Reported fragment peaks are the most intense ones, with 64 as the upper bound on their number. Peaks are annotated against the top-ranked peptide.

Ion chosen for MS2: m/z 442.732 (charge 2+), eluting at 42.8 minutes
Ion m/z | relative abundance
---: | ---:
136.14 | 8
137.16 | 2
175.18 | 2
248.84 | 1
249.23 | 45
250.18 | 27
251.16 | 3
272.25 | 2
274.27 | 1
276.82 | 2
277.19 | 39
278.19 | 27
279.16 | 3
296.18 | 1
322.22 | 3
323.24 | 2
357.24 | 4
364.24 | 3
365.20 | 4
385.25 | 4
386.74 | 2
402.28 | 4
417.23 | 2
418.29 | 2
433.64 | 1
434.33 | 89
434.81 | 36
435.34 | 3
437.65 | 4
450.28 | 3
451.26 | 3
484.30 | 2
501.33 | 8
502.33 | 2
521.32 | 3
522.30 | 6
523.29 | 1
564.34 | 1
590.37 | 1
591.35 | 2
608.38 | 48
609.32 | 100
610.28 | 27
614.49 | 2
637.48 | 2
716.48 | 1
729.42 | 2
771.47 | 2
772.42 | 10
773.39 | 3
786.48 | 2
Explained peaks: immonium Y (136.14); a2 (249.23); b2 (277.19); y2 (322.22); b3 (364.24); y3 (450.28); y4 (521.32); y5 (608.38)
Assignment: IYSAQFR [very strong, 99%]
Share of listed intensity explained: 27%; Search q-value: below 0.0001; Species: Prymnesium parvum; Neutral mass: 883.449 Da; Residues the ladder does not order: I1-Y2, F6-R7

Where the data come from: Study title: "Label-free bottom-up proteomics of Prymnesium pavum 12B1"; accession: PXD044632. The sample was obtained from Prymnesium parvum. Conditions of this sample: strain: 12B1; material: lyophilized cell pellet; extract: tryptic peptides (urea/SDS lysate). The digest was prepared with trypsin. MS/MS on Orbitrap Fusion, fragmentation by CID. The fragment scans are low resolution (about ±0.5 m/z).